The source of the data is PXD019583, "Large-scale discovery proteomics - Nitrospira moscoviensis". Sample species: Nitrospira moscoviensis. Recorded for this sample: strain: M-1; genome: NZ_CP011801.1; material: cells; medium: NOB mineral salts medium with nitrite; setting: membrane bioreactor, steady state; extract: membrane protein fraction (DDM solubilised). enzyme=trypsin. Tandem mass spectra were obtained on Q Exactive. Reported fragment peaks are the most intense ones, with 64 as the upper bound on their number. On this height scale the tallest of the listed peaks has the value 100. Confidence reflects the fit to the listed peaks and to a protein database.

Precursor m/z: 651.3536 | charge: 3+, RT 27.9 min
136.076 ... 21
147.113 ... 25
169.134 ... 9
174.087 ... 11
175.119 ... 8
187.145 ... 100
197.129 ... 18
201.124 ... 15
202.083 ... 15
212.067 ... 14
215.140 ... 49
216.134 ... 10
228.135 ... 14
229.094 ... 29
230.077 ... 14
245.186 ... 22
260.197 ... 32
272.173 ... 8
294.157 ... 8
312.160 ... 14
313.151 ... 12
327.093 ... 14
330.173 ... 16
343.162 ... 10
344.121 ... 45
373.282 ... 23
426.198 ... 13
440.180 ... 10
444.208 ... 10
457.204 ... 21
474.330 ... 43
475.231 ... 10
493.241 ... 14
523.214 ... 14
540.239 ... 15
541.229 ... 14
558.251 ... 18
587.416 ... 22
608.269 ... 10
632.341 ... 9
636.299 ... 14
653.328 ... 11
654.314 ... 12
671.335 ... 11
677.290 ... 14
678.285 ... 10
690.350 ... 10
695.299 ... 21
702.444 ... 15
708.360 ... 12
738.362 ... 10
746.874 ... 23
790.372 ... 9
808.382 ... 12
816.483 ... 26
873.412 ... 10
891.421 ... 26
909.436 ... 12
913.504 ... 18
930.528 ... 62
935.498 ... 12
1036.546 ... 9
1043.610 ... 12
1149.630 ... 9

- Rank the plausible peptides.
  NSKYN[Deamidated]SLTINNDITLLK
Confidence: confident

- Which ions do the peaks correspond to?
  147.11 is y1, 260.20 is y2, 373.28 is y3, 187.15 is y3^2+, 474.33 is y4, 587.42 is y5, 702.44 is y6, 816.48 is y7, 930.53 is y8, 1043.61 is y9, 202.08 is b2, 493.24 is b4, 608.27 is b5, 695.30 is b6, 808.38 is b7, 909.44 is b8, 913.50 is y8-NH3, 313.15 is b3-NH3, 475.23 is b4-H2O, 677.29 is b6-H2O, 891.42 is b8-H2O, 174.09 is a2, 197.13 is int. LT-H2O, 201.12 is int. SL, 215.14 is int. LT, 216.13 is int. SK, 228.14 is int. IN, 229.09 is int. NN, 230.08 is int. ND, 343.16 is int. NDI, 344.12 is int. NND, 444.21 is int. NDIT, 457.20 is int. INND, 136.08 is immonium Y

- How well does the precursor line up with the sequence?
  The m/z should be 651.3494 in theory, so the error is +6.5 ppm.